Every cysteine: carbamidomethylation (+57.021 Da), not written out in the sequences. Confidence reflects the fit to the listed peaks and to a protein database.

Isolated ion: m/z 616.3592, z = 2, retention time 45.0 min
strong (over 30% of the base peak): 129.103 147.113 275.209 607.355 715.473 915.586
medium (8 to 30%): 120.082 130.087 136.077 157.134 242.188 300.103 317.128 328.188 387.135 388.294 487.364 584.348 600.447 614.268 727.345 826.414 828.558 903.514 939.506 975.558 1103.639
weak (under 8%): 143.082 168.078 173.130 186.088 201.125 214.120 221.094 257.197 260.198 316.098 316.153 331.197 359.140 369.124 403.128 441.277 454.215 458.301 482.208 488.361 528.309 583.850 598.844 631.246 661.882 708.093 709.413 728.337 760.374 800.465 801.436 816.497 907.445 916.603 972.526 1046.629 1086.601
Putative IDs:
- QGMSLDIVLKK, probability 0.99
Mods: none
Chemical formula: C54H98N14O16S
Calculated mass: 1230.7006 Da
Backbone bonds with an ion: 10 of 10
Protein's organism: Homo sapiens
Neutral mass: 1230.704 Da
Residues whose order the peaks leave open: none
Fragment annotation: [(607.355, "prec-H2O++"), (129.103, "y1-H2O"), (715.473, "y6"), (915.586, "y8"), (147.113, "y1"), (275.209, "y2"), (388.294, "y3"), (300.103, "b3-NH3"), (130.087, "y1-NH3"), (600.447, "y5"), (242.188, "LK internal"), (1103.639, "y10"), (487.364, "y4"), (387.135, "b4-NH3"), (828.558, "y7"), (939.506, "b9-H2O"), (727.345, "b7-H2O"), (614.268, "b6-H2O"), (826.414, "b8-H2O"), (317.128, "b3"), (328.188, "DIV internal"), (728.337, "b7-NH3"), (173.130, "SL-CO internal"), (201.125, "SL internal"), (1046.629, "y9"), (186.088, "b2"), (316.153, "SLD internal"), (168.078, "b2-H2O"), (257.197, "y2-H2O"), (458.301, "y8++")]

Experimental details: The origin of the sample is Homo sapiens. Proteins were proteolysed with trypsin. Frag. method: HCD.